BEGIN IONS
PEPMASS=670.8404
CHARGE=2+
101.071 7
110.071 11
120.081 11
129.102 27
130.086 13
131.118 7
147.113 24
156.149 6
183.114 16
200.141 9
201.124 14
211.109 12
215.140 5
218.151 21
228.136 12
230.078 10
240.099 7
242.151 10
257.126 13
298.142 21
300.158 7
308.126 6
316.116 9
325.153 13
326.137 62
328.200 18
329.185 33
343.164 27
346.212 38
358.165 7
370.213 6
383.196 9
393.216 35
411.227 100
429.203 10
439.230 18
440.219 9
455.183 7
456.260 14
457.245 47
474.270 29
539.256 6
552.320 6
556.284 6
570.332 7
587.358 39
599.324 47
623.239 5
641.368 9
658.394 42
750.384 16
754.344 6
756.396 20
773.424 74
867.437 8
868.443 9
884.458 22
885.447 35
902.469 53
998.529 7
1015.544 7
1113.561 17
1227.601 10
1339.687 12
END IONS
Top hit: unidentified

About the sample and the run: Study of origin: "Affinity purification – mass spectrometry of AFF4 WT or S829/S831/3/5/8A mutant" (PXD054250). Sample from Homo sapiens. Sample details: strain: HEK293T; material: cells; treatment: insulin; dose: 100 nM; time: 30 min; extract: anti-FLAG immunoprecipitation. The protein sample was treated with trypsin for digestion. These spectra were measured on Orbitrap Fusion Lumos. Fragment peaks have been charge-reduced to 1+ wherever their charge could be determined.